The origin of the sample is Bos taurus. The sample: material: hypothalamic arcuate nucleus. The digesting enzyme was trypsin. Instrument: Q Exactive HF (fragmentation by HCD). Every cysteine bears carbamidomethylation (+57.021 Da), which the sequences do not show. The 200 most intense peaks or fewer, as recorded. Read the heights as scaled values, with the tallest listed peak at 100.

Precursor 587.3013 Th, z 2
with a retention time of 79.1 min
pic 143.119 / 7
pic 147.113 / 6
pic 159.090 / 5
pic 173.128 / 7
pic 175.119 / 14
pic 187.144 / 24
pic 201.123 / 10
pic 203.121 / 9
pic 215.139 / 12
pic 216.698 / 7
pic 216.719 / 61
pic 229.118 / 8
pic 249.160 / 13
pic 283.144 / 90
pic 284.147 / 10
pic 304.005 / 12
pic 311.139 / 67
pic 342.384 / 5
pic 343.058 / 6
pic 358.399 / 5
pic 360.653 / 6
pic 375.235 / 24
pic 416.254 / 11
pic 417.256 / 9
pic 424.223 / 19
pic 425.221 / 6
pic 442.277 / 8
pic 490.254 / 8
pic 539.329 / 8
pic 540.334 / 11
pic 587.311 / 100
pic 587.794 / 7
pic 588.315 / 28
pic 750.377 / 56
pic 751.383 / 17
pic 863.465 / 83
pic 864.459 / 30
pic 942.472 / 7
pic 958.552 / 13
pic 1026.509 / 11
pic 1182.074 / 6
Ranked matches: {"FYLYPDLSR": "80%", "FYLYPDISR": "15%"}
I/L variants: identical fragment masses.
Observed mass: 1172.588 Da
Peak assignments for the first candidate: 283.144 a2, 863.465 y7, 311.139 b2, 750.377 y6, 375.235 y3, 424.223 b3, 751.383 y6 M+1, 175.119 y1, 284.147 a2 M+1, 201.123 int. LS, 229.118 int. DL, 173.128 int. LS-28